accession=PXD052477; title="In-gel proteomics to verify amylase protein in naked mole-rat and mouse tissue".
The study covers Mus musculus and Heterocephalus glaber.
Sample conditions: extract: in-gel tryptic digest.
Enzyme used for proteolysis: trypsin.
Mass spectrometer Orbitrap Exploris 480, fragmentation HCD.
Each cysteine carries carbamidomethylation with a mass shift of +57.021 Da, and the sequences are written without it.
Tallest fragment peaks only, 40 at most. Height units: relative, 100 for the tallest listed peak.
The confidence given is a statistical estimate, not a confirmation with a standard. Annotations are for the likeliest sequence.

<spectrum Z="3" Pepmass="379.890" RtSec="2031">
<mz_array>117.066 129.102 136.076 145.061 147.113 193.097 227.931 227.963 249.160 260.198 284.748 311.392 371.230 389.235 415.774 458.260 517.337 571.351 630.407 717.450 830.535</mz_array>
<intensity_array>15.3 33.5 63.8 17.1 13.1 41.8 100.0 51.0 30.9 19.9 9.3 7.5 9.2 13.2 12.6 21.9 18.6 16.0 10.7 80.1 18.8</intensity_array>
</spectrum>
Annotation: [(147.11, "y1+"), (260.20, "y2+"), (389.24, "y3+"), (517.34, "y4+"), (717.45, "y6+"), (830.54, "y7+"), (415.77, "y7++"), (145.06, "b2+"), (129.10, "y1-H2O+"), (371.23, "y3-H2O+"), (117.07, "a2+"), (458.26, "internal-SIKE"), (136.08, "Y immonium")]
Proposed peptide: SGYISIKELK (likely, 80%); else SGYISLKELK (long shot, 20%)
Measured neutral mass: 1136.648 Da